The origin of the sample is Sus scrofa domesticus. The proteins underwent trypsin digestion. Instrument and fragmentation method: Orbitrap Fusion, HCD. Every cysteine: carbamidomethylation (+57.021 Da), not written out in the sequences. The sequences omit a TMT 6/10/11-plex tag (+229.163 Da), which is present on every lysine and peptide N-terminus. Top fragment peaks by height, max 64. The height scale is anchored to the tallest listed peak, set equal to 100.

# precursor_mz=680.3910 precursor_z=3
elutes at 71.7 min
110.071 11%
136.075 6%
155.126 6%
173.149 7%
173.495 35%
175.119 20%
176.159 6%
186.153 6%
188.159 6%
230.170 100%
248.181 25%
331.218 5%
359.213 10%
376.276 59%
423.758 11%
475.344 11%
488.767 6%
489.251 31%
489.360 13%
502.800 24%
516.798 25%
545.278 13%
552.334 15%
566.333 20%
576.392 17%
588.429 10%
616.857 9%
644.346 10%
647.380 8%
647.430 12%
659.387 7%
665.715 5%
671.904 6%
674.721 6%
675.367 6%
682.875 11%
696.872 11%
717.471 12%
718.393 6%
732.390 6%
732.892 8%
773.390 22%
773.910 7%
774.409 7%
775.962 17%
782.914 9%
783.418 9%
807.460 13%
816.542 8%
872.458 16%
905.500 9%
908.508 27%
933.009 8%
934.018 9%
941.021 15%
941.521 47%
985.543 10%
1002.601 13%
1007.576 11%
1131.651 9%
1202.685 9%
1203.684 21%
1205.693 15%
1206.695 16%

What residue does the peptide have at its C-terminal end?
That is lysine (K).

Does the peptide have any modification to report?
The answer is no.

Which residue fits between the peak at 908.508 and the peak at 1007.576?
The gap is 99.068, which matches valine (V), residue mass 99.068.

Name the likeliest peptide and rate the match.
GSDKWVTCATVK (confidence 0.99)

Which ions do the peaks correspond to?
230.170  whole tag
376.276  y1
423.758  b4++
475.344  y2
489.251  b3
516.798  b5++
566.333  b6++
576.392  y3
616.857  b7++
647.430  y4
674.721  precursor-NH3+++
696.872  b8++
732.390  b9++
732.892  b9++ isotope
773.910  b10-H2O++
774.409  b10-H2O++ isotope
775.962  y9++
782.914  b10++
783.418  b10++ isotope
807.460  y5
908.508  y6
1007.576  y7
1131.651  b6
Further peaks fit a co-eluting peptide: EGEVEVLK, 2+, precursor 680.91. Ions: y2 489.360, b3 545.278, y3 588.429, b4 644.346, y4 717.471, b5 773.390, y5 816.542, b6 872.458, b7 985.543, y7 1002.601